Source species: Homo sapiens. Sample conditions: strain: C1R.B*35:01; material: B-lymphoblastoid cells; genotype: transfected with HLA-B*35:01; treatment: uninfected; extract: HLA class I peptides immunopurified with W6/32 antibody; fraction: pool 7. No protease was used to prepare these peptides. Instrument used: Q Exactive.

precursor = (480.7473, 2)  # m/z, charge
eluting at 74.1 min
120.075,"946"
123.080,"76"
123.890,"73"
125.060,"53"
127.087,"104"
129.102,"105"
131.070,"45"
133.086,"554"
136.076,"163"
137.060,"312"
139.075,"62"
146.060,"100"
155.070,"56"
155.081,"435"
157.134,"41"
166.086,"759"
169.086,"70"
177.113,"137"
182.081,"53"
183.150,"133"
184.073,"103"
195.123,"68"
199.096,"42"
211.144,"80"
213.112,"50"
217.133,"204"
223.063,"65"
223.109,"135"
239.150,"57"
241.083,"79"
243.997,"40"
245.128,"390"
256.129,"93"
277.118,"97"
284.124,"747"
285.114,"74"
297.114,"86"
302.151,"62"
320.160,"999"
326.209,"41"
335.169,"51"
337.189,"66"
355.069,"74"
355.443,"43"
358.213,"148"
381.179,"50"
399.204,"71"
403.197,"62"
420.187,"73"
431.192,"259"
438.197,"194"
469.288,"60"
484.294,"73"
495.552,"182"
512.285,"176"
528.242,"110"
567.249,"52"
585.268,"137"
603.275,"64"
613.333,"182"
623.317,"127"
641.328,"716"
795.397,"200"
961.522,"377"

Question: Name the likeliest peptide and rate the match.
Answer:
  FPIPGEPGF (99%)

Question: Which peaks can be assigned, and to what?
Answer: 166.086 y(1) | 217.133 a(2) | 223.109 y(2) | 245.128 b(2) | 284.124 PGE internal | 302.151 y(3)-H2O | 320.160 y(3) | 358.213 b(3) | 381.179 PGEP internal | 431.192 y(4)-H2O | 438.197 PGEPG internal | 484.294 a(5) | 512.285 b(5) | 585.268 y(6)-H2O | 603.275 y(6) | 613.333 a(6) | 623.317 b(6)-H2O | 641.328 b(6) | 795.397 b(8)

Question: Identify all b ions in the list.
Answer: b2, b3, b5, b6 and b8.

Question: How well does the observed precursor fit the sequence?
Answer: The calculated m/z comes out at 480.7449, for an error of +5.0 ppm.

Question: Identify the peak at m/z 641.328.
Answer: The ion at m/z 641.328 is b(6), corresponding to the first 6 residues (FPIPGE), charge 1+.